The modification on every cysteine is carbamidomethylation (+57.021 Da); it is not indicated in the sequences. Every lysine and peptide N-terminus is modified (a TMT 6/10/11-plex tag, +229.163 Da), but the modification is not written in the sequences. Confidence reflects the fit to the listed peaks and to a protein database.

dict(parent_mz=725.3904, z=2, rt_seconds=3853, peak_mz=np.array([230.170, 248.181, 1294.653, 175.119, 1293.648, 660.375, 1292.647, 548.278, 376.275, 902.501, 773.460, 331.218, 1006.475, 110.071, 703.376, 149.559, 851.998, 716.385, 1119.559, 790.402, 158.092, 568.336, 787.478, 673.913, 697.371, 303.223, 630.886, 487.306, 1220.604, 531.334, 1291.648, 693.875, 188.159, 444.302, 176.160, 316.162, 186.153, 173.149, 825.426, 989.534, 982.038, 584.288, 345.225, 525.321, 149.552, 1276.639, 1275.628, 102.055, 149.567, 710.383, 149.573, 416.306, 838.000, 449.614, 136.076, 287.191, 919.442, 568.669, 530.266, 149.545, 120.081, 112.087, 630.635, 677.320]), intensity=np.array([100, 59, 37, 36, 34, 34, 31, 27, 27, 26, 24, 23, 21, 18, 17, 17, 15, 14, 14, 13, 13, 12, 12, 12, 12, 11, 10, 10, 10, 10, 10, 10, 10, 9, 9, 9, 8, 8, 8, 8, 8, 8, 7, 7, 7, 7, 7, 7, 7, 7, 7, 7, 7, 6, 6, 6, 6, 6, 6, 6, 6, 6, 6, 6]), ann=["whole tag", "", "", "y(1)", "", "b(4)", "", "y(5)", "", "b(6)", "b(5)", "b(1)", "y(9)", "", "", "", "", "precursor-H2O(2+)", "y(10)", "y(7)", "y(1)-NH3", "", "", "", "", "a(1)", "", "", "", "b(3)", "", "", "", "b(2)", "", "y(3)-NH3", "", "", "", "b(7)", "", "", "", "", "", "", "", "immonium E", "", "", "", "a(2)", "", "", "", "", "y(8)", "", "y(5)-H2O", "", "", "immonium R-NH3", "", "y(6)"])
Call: TLSELESQTGR (firm)
Formula: C57[13C]4H105N16[15N]O23
Calculated monoisotopic mass: 1448.7674 Da
Bond coverage: 8 of 10
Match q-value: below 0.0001
Measured neutral mass: 1448.766 Da

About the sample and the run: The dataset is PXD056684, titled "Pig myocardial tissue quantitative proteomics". Biological source: Sus scrofa domesticus. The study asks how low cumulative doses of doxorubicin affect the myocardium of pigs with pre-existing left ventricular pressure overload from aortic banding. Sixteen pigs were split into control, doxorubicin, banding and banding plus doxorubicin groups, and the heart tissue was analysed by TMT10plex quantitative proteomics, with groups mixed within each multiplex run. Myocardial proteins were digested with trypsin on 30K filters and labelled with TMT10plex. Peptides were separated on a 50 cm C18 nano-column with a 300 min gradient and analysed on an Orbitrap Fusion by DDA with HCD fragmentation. Experimental condition: strain: Large White; material: myocardial tissue. The digestion used trypsin. Which instrument and fragmentation? Orbitrap Fusion and HCD.